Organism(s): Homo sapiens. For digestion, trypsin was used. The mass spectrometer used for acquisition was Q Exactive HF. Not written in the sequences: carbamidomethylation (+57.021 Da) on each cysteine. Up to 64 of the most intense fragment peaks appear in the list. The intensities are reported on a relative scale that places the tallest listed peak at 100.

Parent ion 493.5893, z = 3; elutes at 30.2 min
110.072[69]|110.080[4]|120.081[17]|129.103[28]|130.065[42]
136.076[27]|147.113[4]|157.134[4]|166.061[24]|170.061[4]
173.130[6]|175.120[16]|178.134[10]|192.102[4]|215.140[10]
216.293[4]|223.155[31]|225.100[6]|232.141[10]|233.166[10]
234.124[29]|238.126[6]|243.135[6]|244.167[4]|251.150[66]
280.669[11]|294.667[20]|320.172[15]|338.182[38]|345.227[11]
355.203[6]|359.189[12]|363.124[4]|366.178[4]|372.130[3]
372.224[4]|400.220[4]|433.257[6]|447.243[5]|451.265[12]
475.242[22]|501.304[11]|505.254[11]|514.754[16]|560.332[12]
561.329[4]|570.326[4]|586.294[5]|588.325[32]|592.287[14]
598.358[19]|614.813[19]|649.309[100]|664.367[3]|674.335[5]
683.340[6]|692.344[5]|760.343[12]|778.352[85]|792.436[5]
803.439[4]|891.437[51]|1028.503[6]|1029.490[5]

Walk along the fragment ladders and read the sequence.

The precursor is at m/z 493.5893, its charge is 3+, and its neutral mass is 1477.746 Da.

For the y series, read from the C-terminus and start from water plus a proton (19.018):
y1 175.120: +156.102 = R
y2 232.141: +57.021 = G
y3 345.227: +113.086 = L/I
y4 505.254: +160.027 = C(+57.02)
y5 592.287: +87.033 = S
y6 649.309: +57.022 = G
y7 778.352: +129.043 = E
y8 891.437: +113.085 = L/I
y9 1028.503: +137.066 = H
Mass difference, last y ion to MH+: 450.25 = a gap (residues unknown)

Beginning at a proton (1.007), read the b ions from the N-terminus:
b2 251.150: +250.143 = a gap that could be H + L/I
b3 338.182: +87.032 = S
b4 451.265: +113.083 = L/I
b5 588.325: +137.060 = H

Together the steps give <250.143>SLHLEGSCLGR, with each open stretch written as its mass. L is written for L/I.

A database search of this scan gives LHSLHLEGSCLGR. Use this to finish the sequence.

Gap 250.143 -> LH (250.143)
Total: 1477.746 Da calculated, 1477.746 Da from the precursor.

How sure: 99%
What each peak is:
| m/z | ion |
|---|---|
| 649.309 | y6 |
| 778.352 | y7 |
| 110.072 | imm H |
| 251.150 | b2 |
| 891.437 | y8 |
| 338.182 | b3 |
| 588.325 | b5 |
| 223.155 | a2 |
| 475.242 | internal HSLH |
| 294.667 | b5^2 |
| 614.813 | y11^2 |
| 514.754 | y9^2 |
| 175.120 | y1 |
| 320.172 | b3-18 |
| 592.287 | y5 |
| 560.332 | a5 |
| 451.265 | b4 |
| 760.343 | y7-18 |
| 505.254 | y4 |
| 345.227 | y3 |
| 232.141 | y2 |
| 215.140 | internal LE-28 |
| 683.340 | y12^2 |
| 1028.503 | y9 |
| 225.100 | internal HS |
| 243.135 | internal LE |
| 433.257 | b4-18 |
| 674.335 | y12-18^2 |
| 570.326 | b5-18 |